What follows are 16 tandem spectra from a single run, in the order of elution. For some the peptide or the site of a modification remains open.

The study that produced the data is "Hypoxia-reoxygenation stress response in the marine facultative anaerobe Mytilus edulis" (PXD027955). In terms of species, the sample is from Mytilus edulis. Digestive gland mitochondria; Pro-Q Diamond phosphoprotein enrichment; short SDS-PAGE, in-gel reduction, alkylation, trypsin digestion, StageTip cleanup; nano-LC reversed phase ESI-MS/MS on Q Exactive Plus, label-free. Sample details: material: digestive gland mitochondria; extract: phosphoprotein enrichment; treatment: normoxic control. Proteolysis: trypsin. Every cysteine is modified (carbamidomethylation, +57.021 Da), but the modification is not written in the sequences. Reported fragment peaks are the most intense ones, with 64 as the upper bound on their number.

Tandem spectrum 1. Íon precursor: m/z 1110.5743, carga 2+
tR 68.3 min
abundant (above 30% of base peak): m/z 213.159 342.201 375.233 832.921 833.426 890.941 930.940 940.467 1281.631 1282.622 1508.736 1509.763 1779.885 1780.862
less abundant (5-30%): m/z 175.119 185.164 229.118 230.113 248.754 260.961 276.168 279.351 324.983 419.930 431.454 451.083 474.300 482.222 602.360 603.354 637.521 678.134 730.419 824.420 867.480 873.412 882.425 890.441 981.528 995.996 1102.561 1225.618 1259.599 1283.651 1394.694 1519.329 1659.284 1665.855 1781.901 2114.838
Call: IVEVN(+0.98)GVNIGNENHQQVVTR - 85%; else IVEVNGVN(+0.98)IGNENHQQVVTR - 10%
Modified residues: deamidation on N5
Elemental formula: C93H154N30O33
Theoretical neutral mass: 2219.1295 Da
Stretches of unproven order: I1-V2, G6-V7, G10-E12
Interpreted peaks (top candidate): 1281.631 (y11) | 342.201 (b3) | 1779.885 (y16) | 890.941 (y16^2+ isotope) | 213.159 (b2) | 833.426 (y15^2+ isotope) | 1508.736 (y13) | 832.921 (y15^2+) | 375.233 (y3) | 890.441 (y16^2+) | 185.164 (a2) | 981.528 (y8) | 1394.694 (y12) | 730.419 (y6) | 602.360 (y5) | 867.480 (y7) | 175.119 (y1) | 474.300 (y4) | 229.118 (int VE) | 995.996 (y18-NH3^2+) | 824.420 (y15-NH3^2+) | 276.168 (y2)

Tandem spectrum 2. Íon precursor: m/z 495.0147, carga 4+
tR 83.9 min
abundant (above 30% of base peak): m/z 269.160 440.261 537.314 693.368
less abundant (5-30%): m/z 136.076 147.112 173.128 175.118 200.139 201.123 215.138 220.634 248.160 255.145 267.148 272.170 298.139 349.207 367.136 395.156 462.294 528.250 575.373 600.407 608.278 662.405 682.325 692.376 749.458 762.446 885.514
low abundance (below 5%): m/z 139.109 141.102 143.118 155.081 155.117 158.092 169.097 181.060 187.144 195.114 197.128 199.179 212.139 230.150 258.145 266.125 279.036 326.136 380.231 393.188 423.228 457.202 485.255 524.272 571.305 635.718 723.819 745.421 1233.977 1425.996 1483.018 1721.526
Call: DNHQLGKFDLTGIPPAPR as its M+1 isotope - 90%
Modified residues: none
Elemental formula: C88H138N26O26
Theoretical neutral mass: 1975.0276 Da
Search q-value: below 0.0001
From protein: HSPA5 (MEDL_40066, A0A8S3T5E1)
Stretches of unproven order: D1-H3, Q4-L5, G6-D9, L10-I13, P15-A16
Interpreted peaks: 440.261 (y4) | 537.314 (y5) | 269.160 (y5^2+) | 255.145 (y2-NH3) | 175.118 (y1) | 220.634 (y4^2+) | 367.136 (b3) | 272.170 (y2) | 215.138 (int LT) | 608.278 (b5) | 528.250 (b9^2+) | 169.097 (int PA) | 187.144 (int LT-CO) | 266.125 (int HQ) | 197.128 (int LT-H2O) | 158.092 (y1-NH3) | 141.102 (int PA-CO) | 195.114 (int PP)

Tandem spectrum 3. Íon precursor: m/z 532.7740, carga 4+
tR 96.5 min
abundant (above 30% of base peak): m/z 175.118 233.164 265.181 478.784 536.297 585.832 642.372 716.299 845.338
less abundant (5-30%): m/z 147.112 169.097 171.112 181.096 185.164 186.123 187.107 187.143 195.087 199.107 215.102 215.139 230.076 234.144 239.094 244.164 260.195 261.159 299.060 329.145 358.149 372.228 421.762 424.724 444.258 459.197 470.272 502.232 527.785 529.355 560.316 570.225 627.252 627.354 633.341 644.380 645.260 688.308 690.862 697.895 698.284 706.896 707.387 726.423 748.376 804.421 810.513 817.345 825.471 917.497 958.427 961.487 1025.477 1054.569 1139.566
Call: GHYTEGAELVDNVVDVVRR - 75%; else another sequence or form - 25%
Interpreted peaks: 536.297 (y9^2+) | 585.832 (y10^2+) | 478.784 (y8^2+) | 642.372 (y11^2+) | 845.338 (b8) | 716.299 (b7) | 175.118 (y1) | 265.181 (y4^2+) | 529.355 (y4) | 726.423 (y6-NH3) | 358.149 (b3) | 230.076 (int DN) | 627.354 (y5-NH3) | 329.145 (int VDN) | 645.260 (b6) | 195.087 (b2) | 697.895 (y12-H2O^2+) | 644.380 (y5) | 372.228 (y6^2+) | 215.102 (int VD) | 421.762 (y7^2+) | 706.896 (y12^2+) | 698.284 (b7-H2O) | 187.107 (int VD-CO) | 627.252 (b6-H2O) | 527.785 (y9-NH3^2+) | 958.427 (b9) | 470.272 (y8-NH3^2+) | 459.197 (b4) | 817.345 (a8) | 1054.569 (y9-NH3) | 570.225 (b5-H2O)

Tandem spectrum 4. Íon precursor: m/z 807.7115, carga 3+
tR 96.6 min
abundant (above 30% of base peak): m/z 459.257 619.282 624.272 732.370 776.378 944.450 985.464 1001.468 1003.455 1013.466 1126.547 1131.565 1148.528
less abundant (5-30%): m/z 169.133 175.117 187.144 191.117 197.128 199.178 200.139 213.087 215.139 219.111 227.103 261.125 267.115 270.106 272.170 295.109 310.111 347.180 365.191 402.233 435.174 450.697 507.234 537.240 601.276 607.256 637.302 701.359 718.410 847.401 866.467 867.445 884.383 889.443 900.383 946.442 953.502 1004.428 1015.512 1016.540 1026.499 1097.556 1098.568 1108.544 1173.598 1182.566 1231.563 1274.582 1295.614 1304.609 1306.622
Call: NLHGDSP(+15.99)YLIM(+15.99)FGPDICGPGTK - 75%; else another sequence or form - 25%
Interpreted peaks: 1013.466 (b9) | 944.450 (y9) | 1001.468 (y10) | 1148.528 (y11) | 619.282 (y6) | 624.272 (b6) | 459.257 (y5) | 1126.547 (b10) | 732.370 (y7) | 402.233 (y4) | 847.401 (y8) | 1108.544 (b10-H2O) | 200.139 (a2) | 261.125 (int IM(+15.99)) | 295.109 (int M(+15.99)F) | 537.240 (b5) | 365.191 (b3) | 347.180 (b3-H2O) | 900.383 (b8) | 507.234 (b9^2+) | 270.106 (int GPD) | 213.087 (int PD) | 601.276 (y6-H2O) | 450.697 (b8^2+) | 267.115 (int M(+15.99)F-CO) | 637.302 (b11^2+) | 607.256 (b6-NH3)

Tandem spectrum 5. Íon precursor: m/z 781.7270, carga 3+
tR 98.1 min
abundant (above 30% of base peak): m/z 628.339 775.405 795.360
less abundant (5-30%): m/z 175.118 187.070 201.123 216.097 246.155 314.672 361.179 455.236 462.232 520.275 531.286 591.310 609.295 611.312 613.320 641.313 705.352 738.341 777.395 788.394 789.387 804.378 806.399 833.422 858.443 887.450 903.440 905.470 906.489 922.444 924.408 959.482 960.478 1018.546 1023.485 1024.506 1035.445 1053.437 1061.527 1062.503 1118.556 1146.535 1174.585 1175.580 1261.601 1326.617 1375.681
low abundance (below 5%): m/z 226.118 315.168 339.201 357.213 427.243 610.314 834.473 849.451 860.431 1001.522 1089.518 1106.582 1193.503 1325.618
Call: unassigned

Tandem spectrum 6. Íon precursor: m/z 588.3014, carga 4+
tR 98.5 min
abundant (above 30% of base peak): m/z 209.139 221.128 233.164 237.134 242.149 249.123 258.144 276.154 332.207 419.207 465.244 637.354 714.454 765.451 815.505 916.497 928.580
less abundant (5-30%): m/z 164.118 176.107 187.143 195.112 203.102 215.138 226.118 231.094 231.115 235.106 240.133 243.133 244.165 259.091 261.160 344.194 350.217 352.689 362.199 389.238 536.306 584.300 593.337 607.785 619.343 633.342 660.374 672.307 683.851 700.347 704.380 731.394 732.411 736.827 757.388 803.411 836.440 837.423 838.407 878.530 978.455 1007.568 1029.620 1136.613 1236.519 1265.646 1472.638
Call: no reliable match

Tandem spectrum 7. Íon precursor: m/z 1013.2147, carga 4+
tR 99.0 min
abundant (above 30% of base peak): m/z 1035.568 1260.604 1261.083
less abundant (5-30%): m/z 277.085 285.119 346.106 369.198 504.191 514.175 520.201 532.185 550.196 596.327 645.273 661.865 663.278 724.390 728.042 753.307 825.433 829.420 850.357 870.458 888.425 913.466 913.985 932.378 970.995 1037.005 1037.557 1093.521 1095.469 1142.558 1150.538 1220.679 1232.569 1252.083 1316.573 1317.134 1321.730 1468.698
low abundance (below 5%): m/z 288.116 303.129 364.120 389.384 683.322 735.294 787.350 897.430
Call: EM(+15.99)SWIADTYSNTLGYNDMNSSACVTGKPITQGGIHGR as its M+2 isotope - 80%; else another sequence or form - 20%
Interpreted peaks: 1035.568 (y10) | 1260.604 (y24^2+) | 1150.538 (y22^2+) | 825.433 (y8) | 1321.730 (y13) | 1093.521 (y21^2+) | 532.185 (b4-H2O) | 913.466 (y18^2+) | 346.106 (b3-H2O) | 1317.134 (y25^2+) | 645.273 (b5-H2O) | 1220.679 (y12) | 596.327 (y6) | 1252.083 (y24-NH3^2+) | 277.085 (b2) | 932.378 (b8-H2O) | 663.278 (b5) | 724.390 (y7) | 285.119 (int SNT-H2O) | 550.196 (b4) | 369.198 (y3) | 303.129 (int SNT) | 364.120 (b3) | 288.116 (int ADT)

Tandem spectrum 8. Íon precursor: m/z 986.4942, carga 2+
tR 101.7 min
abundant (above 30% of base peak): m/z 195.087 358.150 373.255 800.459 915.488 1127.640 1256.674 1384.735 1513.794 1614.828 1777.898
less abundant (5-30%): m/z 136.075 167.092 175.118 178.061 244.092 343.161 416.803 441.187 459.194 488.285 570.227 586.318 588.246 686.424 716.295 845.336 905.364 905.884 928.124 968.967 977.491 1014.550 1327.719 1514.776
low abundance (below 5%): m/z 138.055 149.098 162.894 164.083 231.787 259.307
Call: GHYTEGAELVDNVVDVVR - 75%; else another sequence or form - 25%
Interpreted peaks: 195.087 (b2) | 1384.735 (y13) | 1614.828 (y15) | 1777.898 (y16) | 358.150 (b3) | 800.459 (y7) | 1256.674 (y11) | 373.255 (y3) | 1513.794 (y14) | 1127.640 (y10) | 915.488 (y8) | 1014.550 (y9) | 167.092 (a2) | 716.295 (b7) | 845.336 (b8) | 1327.719 (y12) | 175.118 (y1) | 686.424 (y6) | 488.285 (y4) | 136.075 (imm Y) | 570.227 (b5-H2O) | 977.491 (precursor-H2O^2+) | 459.194 (b4) | 588.246 (b5) | 441.187 (b4-H2O)

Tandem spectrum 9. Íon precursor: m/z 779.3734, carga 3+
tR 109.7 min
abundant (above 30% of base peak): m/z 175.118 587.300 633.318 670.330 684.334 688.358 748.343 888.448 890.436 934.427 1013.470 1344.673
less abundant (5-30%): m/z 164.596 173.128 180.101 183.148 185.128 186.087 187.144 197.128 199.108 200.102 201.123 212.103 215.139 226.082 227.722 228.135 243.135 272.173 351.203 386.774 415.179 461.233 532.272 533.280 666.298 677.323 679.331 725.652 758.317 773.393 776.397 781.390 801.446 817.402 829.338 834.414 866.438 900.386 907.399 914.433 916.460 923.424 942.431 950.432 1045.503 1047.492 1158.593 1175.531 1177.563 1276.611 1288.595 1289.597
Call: IAVDDQHYAFQIWDTAGQEK as its M+1 isotope - 90%
Modified residues: none
Elemental formula: C105H151N27O34
Theoretical neutral mass: 2334.0917 Da
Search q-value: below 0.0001
From protein: RAB22 (MEDL_21223, A0A8S3RJ27)
Stretches of unproven order: I1-A2, V3-Y8, F10-Q11, G17-K20
Interpreted peaks: 934.427 (y8) | 748.343 (y7) | 633.318 (y6) | 1013.470 (b9) | 1289.597 (b11 isotope) | 533.280 (y5 isotope) | 914.433 (a8) | 1288.595 (b11) | 185.128 (b2) | 461.233 (y4) | 942.431 (b8) | 532.272 (y5)

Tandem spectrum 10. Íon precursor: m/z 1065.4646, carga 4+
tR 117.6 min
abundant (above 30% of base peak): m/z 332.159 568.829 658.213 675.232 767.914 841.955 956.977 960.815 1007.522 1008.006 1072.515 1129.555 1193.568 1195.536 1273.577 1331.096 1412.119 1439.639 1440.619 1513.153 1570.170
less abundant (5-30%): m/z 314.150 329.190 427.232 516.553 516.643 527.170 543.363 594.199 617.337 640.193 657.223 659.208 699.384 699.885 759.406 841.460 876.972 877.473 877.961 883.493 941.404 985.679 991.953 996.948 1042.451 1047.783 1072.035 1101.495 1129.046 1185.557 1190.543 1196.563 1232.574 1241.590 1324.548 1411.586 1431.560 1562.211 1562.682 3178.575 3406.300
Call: GAGMDNEPFSINFGCDCENETCAFHFNPRPNEGVVIR as its M+1 isotope - 98%
Modified residues: only the fixed ones
Elemental formula: C180H265N53O60S4
Theoretical neutral mass: 4256.8197 Da
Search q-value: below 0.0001
From protein: Galectin domain-containing protein (MEDL_66897, A0A8S3VNS3)
Stretches of unproven order: G1-E7, P8-I11, G14-C15, F26-N27, P28-R29, P30-E32, G33-R37
Interpreted peaks: 767.914 (y13^2+) | 1129.555 (y19^2+ isotope) | 1007.522 (y17^2+) | 1193.568 (y20^2+) | 1439.639 (y24^2+) | 568.829 (y10^2+) | 956.977 (y16^2+) | 1273.577 (y21^2+) | 332.159 (int PFS) | 1570.170 (y26^2+) | 1331.096 (y22^2+) | 1513.153 (y25^2+) | 658.213 (b7-NH3) | 675.232 (b7) | 841.955 (y14^2+ isotope) | 1129.046 (y19^2+) | 877.473 (y15^2+ isotope) | 699.885 (y12^2+ isotope) | 883.493 (y8) | 699.384 (y12^2+) | 876.972 (y15^2+) | 1072.035 (y18^2+) | 841.460 (y14^2+) | 617.337 (y11-NH3^2+) | 314.150 (int PFS-H2O) | 657.223 (b7-H2O) | 759.406 (y13-NH3^2+) | 543.363 (y5)

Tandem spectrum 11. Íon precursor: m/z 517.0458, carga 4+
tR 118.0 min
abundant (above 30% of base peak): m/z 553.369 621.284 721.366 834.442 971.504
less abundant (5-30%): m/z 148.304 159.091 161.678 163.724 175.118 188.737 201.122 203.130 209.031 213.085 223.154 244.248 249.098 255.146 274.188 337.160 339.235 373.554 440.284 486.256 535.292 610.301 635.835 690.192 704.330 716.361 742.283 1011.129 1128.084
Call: TPKLILEVAQHLGENFVR as its M+1 isotope - 90%
Modified residues: none
Elemental formula: C94H154N26O26
Theoretical neutral mass: 2063.1528 Da
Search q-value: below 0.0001
Stretches of unproven order: T1-L4, L6-Q10, G13-E14, N15-F16
Interpreted peaks: 721.366 (y6) | 834.442 (y7) | 553.369 (b5) | 971.504 (y8) | 486.256 (y8^2+) | 440.284 (b4) | 175.118 (y1) | 337.160 (int AQH) | 704.330 (y6-NH3) | 535.292 (y4) | 274.188 (y2) | 339.235 (int PKL)

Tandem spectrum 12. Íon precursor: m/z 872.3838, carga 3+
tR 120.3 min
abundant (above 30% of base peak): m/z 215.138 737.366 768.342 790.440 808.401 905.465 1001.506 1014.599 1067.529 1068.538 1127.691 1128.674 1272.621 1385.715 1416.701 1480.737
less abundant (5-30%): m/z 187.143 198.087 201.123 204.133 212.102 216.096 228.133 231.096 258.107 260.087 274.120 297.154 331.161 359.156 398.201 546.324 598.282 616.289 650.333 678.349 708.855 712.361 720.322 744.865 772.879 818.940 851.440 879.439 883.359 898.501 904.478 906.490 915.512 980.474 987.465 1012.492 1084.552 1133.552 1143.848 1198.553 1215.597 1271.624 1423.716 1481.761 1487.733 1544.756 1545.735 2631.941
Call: LCYM(+15.99)ALDFEQEMSTAASSSSLEK as its M+1 isotope - 90%
Modified residues: oxidation on M4
Elemental formula: C109H172N26O42S3
Theoretical neutral mass: 2613.1285 Da
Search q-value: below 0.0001
Stretches of unproven order: L1-C2, Y3-L6, F8-E11, S18-K23
Interpreted peaks: 1068.538 (y11 isotope) | 1067.529 (y11) | 808.401 (y8) | 737.366 (y7) | 768.342 (b6) | 879.439 (y9) | 883.359 (b7) | 274.120 (b2) | 980.474 (y10) | 650.333 (y6) | 1198.553 (y12)

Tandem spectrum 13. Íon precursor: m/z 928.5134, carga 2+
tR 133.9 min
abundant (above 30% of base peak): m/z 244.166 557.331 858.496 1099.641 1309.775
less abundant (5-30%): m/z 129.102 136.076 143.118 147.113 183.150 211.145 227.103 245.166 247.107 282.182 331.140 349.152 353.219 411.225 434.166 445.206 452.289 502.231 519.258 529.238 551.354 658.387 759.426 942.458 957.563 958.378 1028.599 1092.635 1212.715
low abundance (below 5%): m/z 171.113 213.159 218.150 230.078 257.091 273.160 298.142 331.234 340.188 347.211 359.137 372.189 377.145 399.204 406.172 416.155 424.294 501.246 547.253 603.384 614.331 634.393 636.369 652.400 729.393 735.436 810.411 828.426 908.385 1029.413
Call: GIGN(+0.98)GFPLAAVVTTPEIAK - 90%
Modified residues: deamidation on N4
Elemental formula: C85H138N20O26
Theoretical neutral mass: 1855.0091 Da
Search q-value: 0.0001
From protein: Alanine--glyoxylate aminotransferase 2, mitochondrial (MEDL_64462, A0A8S3VH07)
Stretches of unproven order: G1-I2, G3-F6, P15-E16
Interpreted peaks: 1309.775 (y13) | 557.331 (y5) | 1099.641 (y11) | 858.496 (y8) | 759.426 (y7) | 519.258 (a6) | 1028.599 (y10) | 957.563 (y9) | 353.219 (int PLAA) | 282.182 (int PLA) | 529.238 (b6-H2O) | 452.289 (int PLAAV) | 183.150 (int PL-CO) | 227.103 (int PE) | 551.354 (int PLAAVV) | 147.113 (y1) | 129.102 (y1-H2O) | 1212.715 (y12) | 143.118 (a2) | 211.145 (int PL) | 411.225 (int PEIA) | 331.234 (y3) | 377.145 (int GN(+0.98)GF) | 340.188 (int PEI) | 828.426 (b9) | 547.253 (b6) | 218.150 (y2) | 230.078 (int GN(+0.98)G) | 171.113 (b2) | 810.411 (b9-H2O)

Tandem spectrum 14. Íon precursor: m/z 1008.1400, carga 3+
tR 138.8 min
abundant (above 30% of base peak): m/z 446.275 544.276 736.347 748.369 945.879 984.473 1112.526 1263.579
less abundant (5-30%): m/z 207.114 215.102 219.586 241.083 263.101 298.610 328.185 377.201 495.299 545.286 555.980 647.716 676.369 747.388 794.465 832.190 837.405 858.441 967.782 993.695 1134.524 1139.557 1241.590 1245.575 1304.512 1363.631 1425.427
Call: KLDESYTFQQFSANVEEEEAWITEK as its M+1 isotope - 85%; else another sequence or form - 15%
Modified residues: none
Elemental formula: C135H197N31O48
Theoretical neutral mass: 3020.3927 Da
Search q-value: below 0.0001
From protein: SPTA (MEDL_68691, A0A8S3VPY6)
Stretches of unproven order: K1-Y6, Q10-V15, E17-A20, W21-I22, T23-K25
Interpreted peaks: 1263.579 (y10) | 984.473 (b8) | 1112.526 (b9) | 736.347 (b6) | 1245.575 (y10-H2O) | 676.369 (y5) | 1134.524 (y9) | 377.201 (y3) | 837.405 (b7) | 858.441 (y7-H2O)

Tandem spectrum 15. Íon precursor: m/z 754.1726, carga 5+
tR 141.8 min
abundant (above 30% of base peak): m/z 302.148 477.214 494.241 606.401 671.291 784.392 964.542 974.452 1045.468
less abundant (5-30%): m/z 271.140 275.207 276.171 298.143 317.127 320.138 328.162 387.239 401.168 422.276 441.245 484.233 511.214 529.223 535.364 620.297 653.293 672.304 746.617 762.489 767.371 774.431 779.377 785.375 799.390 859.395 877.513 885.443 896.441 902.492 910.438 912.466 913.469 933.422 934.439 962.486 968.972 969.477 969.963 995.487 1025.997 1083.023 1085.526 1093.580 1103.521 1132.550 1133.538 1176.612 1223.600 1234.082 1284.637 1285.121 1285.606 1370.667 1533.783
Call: AAQGIDDIPFGITSNTDIFKEYEM(+15.99)ESDGVALFKK as its M+1 isotope - 98%
Modified residues: oxidation on M24
Elemental formula: C168H257N39O57S
Theoretical neutral mass: 3764.8131 Da
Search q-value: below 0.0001
From protein: Protein disulfide-isomerase (MEDL_49254, A0A8S3TYR7)
Stretches of unproven order: A1-Q3, F10-G11, S14-N15, D17-I18, F19-M24, G28-V29
Interpreted peaks: 671.291 (b7) | 784.392 (b8) | 606.401 (y5) | 302.148 (int PFG) | 964.542 (y9) | 762.489 (y7) | 877.513 (y8) | 422.276 (y3) | 969.477 (y16^2+ isotope) | 1284.637 (y22^2+) | 1234.082 (y21^2+) | 968.972 (y16^2+) | 962.486 (y25^3+) | 328.162 (b4) | 767.371 (b8-NH3) | 1093.580 (y10) | 441.245 (b5) | 653.293 (b7-H2O) | 1085.526 (b11) | 1133.538 (y19^2+) | 401.168 (int GIDD) | 535.364 (y4) | 1223.600 (y11-NH3) | 1083.023 (y18^2+) | 275.207 (y2) | 271.140 (b3)

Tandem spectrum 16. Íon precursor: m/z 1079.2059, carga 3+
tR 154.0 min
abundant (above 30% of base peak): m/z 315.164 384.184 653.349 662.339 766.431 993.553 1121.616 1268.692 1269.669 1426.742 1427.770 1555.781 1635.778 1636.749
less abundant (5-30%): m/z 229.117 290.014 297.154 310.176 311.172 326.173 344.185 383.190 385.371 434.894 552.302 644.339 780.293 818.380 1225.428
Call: NSLSFIETSALDSTNVESAFQNILTEIYK as its M+1 isotope - 80%; else NSLSFIETSALDSTN(+0.98)VESAFQNILTEIYK - 5%
From protein: RAB11A (MEDL_42609, A0A8S3TE39)
Interpreted peaks (top candidate): 766.431 (y6) | 653.349 (y5) | 1268.692 (y10) | 1426.742 (y12) | 1555.781 (y13) | 993.553 (y8) | 1121.616 (y9) | 662.339 (b6) | 315.164 (b3) | 384.184 (b4-H2O) | 310.176 (y2) | 644.339 (b6-H2O) | 229.117 (int LD) | 552.302 (y4) | 297.154 (b3-H2O)